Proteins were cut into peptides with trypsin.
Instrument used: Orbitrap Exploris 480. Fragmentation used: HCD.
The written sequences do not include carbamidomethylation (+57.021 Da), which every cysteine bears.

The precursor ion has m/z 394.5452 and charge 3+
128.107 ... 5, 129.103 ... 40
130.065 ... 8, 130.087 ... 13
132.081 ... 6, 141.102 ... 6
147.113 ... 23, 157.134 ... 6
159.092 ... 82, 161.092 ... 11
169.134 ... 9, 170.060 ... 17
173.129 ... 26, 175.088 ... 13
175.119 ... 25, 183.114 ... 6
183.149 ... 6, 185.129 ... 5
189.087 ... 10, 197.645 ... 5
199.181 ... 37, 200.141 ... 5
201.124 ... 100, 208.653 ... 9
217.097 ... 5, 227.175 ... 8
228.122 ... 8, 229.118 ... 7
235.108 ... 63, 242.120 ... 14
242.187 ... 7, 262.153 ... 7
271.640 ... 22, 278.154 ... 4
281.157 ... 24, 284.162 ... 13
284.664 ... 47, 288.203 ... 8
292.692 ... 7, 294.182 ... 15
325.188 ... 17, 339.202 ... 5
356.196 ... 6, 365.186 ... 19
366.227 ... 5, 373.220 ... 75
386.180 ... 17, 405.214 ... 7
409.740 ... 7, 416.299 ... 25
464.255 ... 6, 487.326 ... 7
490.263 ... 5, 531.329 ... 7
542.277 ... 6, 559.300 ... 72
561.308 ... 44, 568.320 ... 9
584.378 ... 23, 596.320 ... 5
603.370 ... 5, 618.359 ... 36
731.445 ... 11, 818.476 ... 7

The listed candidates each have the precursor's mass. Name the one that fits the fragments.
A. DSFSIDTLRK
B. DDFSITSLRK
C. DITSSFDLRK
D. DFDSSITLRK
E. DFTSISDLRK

The answer is E. Matched ions (b and y): 3 for A, 3 for B, 5 for C, 3 for D and 9 for E.

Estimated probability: 0.99
Explained peaks: 147.113 = y1, 416.299 = y3, 208.653 = y3++, 531.329 = y4, 618.359 = y5, 731.445 = y6, 366.227 = y6++, 818.476 = y7, 409.740 = y7++, 129.103 = y1-H2O, 130.087 = y1-NH3, 200.141 = y3-NH3++, 235.108 = a2
Likely co-fragmented peptide: GDRGPIPLNIK [z=3] - 386.180 = b4, 487.326 = y4, 584.378 = y5, 596.320 = b6